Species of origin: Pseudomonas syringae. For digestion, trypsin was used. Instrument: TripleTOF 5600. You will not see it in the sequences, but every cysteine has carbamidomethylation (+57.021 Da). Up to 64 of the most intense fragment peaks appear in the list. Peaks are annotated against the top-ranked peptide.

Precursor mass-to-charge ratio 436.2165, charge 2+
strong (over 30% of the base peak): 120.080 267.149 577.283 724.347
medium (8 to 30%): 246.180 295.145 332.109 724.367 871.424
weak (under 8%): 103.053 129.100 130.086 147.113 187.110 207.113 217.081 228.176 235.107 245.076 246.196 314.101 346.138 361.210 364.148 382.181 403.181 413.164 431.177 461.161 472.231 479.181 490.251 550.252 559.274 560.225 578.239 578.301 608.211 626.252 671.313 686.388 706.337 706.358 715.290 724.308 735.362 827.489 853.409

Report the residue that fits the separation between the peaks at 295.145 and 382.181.
Between the peaks lies a gap of 87.036, matching serine (S), for which the residue mass is 87.032.

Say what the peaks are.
{"120.080": "F immonium", "130.086": "y1-NH3", "147.113": "y1", "207.113": "FS-CO internal", "217.081": "SE internal", "235.107": "FS internal", "245.076": "ED internal", "246.180": "y2", "267.149": "a2", "295.145": "b2", "314.101": "SED-H2O internal", "332.109": "SED internal", "346.138": "FSE-H2O internal", "361.210": "y3", "364.148": "FSE internal", "382.181": "b3", "431.177": "SEDV internal", "472.231": "y4-H2O", "479.181": "FSED internal", "490.251": "y4", "559.274": "y5-H2O", "577.283": "y5", "626.252": "b5", "706.337": "y6-H2O", "724.347": "y6", "871.424": "p"}

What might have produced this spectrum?
FFSEDVK (secure, 99%)

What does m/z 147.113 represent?
The ion at m/z 147.113 is y1, corresponding to the last residue (K), charge 1+.

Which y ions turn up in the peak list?
y1, y2, y3, y4, y5 and y6.